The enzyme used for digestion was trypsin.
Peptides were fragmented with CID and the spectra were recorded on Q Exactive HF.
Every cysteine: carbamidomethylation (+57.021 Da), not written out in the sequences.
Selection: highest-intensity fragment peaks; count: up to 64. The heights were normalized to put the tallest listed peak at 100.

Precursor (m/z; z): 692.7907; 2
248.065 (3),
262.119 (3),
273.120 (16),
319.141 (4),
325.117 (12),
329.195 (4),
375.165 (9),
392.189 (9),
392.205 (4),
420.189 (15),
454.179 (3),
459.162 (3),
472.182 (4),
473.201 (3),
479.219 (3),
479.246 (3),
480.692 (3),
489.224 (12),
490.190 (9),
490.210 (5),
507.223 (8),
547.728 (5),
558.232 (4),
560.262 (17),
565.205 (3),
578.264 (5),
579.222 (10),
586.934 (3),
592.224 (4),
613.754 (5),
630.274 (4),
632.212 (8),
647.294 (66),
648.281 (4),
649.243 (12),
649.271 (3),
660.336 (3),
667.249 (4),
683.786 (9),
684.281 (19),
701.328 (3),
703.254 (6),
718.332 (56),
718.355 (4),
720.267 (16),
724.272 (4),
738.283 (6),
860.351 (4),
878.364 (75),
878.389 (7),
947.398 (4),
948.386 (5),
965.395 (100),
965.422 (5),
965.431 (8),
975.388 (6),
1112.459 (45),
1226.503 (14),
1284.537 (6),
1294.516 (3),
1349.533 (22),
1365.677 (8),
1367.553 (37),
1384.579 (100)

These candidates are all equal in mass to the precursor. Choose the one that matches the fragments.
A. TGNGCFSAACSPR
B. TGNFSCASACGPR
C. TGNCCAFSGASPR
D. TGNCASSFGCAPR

Candidate B: TGNFSCASACGPR. Series b and y, matched ions: 5 for A, 15 for B, 4 for C and 5 for D.

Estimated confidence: confident
Annotation: 262.119 = int. NF | 273.120 = b3 | 319.141 = int. GNF | 329.195 = y3 | 420.189 = b4 | 489.224 = y4 | 490.190 = b5-NH3 | 507.223 = b5 | 547.728 = y10-H2O++ | 560.262 = y5 | 613.754 = y11++ | 630.274 = y6-NH3 | 647.294 = y6 | 649.243 = b6-H2O | 667.249 = b6 | 683.786 = precursor-H2O++ | 684.281 = precursor-NH3++ | 718.332 = y7 | 738.283 = b7 | 860.351 = y8-H2O | 878.364 = y8 | 965.395 = y9 | 1112.459 = y10 | 1226.503 = y11 | 1384.579 = precursor